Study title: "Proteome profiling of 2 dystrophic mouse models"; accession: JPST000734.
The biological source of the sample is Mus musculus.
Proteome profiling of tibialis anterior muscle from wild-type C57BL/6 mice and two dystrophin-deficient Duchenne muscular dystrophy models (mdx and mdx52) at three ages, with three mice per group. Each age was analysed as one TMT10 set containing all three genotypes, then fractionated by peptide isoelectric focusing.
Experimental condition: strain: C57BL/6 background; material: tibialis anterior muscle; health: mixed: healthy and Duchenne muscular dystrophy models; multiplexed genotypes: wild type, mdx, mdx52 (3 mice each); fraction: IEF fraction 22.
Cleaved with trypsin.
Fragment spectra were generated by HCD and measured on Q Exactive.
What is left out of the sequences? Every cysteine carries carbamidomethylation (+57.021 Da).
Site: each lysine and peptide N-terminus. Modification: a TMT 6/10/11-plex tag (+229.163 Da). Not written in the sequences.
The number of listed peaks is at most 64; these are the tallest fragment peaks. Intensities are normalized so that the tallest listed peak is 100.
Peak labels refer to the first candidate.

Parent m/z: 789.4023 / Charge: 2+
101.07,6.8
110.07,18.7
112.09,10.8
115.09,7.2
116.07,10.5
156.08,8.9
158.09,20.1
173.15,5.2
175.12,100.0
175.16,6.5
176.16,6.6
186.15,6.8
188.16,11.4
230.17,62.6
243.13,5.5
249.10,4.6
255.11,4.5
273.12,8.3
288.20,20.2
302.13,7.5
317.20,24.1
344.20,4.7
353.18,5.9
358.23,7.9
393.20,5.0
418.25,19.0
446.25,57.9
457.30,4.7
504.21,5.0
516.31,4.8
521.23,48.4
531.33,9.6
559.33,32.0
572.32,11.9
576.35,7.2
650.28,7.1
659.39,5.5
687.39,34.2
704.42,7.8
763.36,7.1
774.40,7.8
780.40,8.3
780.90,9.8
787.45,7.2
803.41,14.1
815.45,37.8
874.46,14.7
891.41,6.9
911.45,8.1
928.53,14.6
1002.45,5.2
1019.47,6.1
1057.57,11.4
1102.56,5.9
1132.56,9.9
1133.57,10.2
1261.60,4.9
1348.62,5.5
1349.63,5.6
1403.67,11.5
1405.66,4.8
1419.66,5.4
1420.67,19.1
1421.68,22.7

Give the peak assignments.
{"y1+ +R": 175.12, "y5+": 521.23, "y6+ +E": 650.28, "y7+ +L": 763.36, "y8+ +Q": 891.41, "y9+ +Q": 1019.47, "y10+ +L": 1132.56, "y11+ +E": 1261.60, "b1+ +S": 317.20, "b2+ +E": 446.25, "b3+ +L": 559.33, "b4+ +Q": 687.39, "b5+ +Q": 815.45, "b6+ +L": 928.53, "b7+ +E": 1057.57, "y1-NH3+": 158.09, "y2-NH3+": 273.12, "y5-NH3+": 504.21, "y9-NH3+": 1002.45, "a2+": 418.25, "a3+": 531.33, "a4+": 659.39, "a5+": 787.45, "precursor-H2O++": 780.40, "internal EL": 243.13, "Imm-Q": 101.07, "Imm-R-NH3": 112.09, "cleaved tag": 230.17, "precursor-H2O++ isotope": 780.90, "y10+ isotope": 1133.57}

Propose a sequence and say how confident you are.
SELQQLEGSSDR [0.99]

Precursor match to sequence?
Error in ppm: +0.3 (calculated m/z 789.4021).